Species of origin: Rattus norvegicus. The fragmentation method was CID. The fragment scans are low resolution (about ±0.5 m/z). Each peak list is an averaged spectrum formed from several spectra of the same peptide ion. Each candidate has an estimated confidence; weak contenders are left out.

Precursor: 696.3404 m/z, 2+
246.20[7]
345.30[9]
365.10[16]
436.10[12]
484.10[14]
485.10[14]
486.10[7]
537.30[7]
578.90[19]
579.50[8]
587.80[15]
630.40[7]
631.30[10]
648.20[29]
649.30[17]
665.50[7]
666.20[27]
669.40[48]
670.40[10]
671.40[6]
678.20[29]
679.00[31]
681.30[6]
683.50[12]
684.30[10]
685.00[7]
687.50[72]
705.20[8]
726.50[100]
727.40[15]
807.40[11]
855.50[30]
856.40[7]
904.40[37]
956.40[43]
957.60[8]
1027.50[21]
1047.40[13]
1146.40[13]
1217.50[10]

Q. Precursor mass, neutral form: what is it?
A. The value is 1390.666 Da, the product of (m/z − 1.00728) and 2.

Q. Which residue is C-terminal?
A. R, that is, arginine.

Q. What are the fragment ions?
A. {"246.20": "y(2)", "345.30": "y(3)", "365.10": "b(3)", "436.10": "b(4)", "537.30": "b(5)", "578.90": "y(11)-H2O²⁺", "587.80": "y(11)²⁺", "630.40": "y(12)-H2O²⁺", "648.20": "b(6)-H2O", "666.20": "b(6)", "669.40": "y(6)", "670.40": "y(6) M+1", "687.50": "parent-H2O²⁺", "705.20": "b(7)-H2O", "726.50": "y(7)", "727.40": "y(7) M+1", "855.50": "y(8)", "856.40": "y(8) M+1", "956.40": "y(9)", "957.60": "y(9) M+1", "1027.50": "y(10)", "1047.40": "b(10)", "1146.40": "b(11)", "1217.50": "b(12)"}

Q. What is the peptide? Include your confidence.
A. NCFATEGPNLVAR
Match confidence: secure